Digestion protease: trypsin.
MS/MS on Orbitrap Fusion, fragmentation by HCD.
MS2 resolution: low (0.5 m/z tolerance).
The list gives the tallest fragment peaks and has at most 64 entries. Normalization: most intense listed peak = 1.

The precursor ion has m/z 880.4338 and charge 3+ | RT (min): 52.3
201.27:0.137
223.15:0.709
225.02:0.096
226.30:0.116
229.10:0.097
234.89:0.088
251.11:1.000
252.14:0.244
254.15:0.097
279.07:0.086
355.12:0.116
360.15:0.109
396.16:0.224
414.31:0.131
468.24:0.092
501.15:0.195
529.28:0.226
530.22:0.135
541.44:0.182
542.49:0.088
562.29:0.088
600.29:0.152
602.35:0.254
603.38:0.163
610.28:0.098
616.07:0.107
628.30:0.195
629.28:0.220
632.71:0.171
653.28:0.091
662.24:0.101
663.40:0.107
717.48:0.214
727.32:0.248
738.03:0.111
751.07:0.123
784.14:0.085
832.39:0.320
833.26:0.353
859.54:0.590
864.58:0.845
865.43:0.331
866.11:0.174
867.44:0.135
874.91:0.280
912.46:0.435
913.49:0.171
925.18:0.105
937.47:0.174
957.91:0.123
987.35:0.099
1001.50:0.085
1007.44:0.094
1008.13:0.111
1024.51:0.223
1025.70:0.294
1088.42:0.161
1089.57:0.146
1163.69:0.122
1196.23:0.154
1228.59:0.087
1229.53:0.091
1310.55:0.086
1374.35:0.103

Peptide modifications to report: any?
Yes. Reportable: oxidation on M18.

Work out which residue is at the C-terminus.
That is arginine (R).

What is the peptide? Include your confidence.
HLYDVVNAPGVTADVSHM[+15.9949]DTGAVVR
ID confidence: 99%

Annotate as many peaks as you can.
223.15: a2+, 251.11: b2+, 396.16: b3-H2O+, 414.31: b3+, 529.28: b4+, 600.29: a5+ or y18+++, 602.35: y6+, 610.28: b5-H2O+, 628.30: b5+, 717.48: y7+, 727.32: b6+, 738.03: y14++, 864.58: y17++, 912.46: b8+, 913.49: b8+ iso1, 1001.50: y9+, 1088.42: y10+

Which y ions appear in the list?
y6, y7, y9, y10, y14 and y17.

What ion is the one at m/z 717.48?
At m/z 717.48 the ion is y7+, which denotes the last 7 residues (DTGAVVR), charge 1+.